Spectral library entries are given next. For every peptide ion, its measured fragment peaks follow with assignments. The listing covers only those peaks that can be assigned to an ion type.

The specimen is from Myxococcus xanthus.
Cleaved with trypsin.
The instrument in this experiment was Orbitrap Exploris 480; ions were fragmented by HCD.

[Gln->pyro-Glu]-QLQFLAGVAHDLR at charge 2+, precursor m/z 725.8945
288.203	0.294 (y2)
353.180	0.929 (b3)
500.252	0.675 (b4)
540.293	0.208 (y4)
611.336	0.295 (y5)
767.415	0.666 (y7)
838.451	1.000 (y8)
951.541	0.311 (y9)
Confidence: 0.99